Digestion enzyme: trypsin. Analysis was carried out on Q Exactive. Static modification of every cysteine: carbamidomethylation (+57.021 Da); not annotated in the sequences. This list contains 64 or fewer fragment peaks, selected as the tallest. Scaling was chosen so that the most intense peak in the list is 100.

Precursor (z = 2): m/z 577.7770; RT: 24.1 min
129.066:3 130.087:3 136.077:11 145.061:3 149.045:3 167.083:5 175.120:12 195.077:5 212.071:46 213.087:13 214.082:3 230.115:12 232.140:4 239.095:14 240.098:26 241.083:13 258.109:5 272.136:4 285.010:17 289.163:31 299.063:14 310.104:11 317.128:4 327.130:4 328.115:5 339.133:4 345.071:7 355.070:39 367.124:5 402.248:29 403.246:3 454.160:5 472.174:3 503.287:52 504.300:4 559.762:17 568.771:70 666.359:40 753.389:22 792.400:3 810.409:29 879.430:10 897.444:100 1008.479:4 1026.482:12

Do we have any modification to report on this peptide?
Negative.

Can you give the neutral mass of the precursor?
1153.539 Da = 2 × (m/z − 1.00728).

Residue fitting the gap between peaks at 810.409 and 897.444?
The residue mass of serine (S) is 87.032, which matches the gap of 87.035.

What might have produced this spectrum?
1. QESGSYTLGGR [0.99]

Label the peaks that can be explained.
Imm-Y: 136.077
int. SG: 145.061
y1: 175.120
a2: 230.115
y2: 232.140
b2-H2O: 240.098
b2-NH3: 241.083
b2: 258.109
y3-NH3: 272.136
y3: 289.163
b3-H2O: 327.130
b3-NH3: 328.115
y4: 402.248
b5-NH3: 472.174
y5: 503.287
parent-H2O^2+: 568.771
y6: 666.359
y7: 753.389
y8-H2O: 792.400
y8: 810.409
y9-H2O: 879.430
y9: 897.444
y10-H2O: 1008.479
y10: 1026.482

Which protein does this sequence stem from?
TldD protein, hypothetical (BruAb1_0487, Q57EQ2), residues 189 to 199.

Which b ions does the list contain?
b2.

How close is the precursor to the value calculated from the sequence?
The theoretical value, m/z 577.7755, yields a relative error of +2.7 ppm.

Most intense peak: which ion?
The annotation at m/z 897.444 is y9, which stands for the last 9 residues (SGSYTLGGR), charge 1+.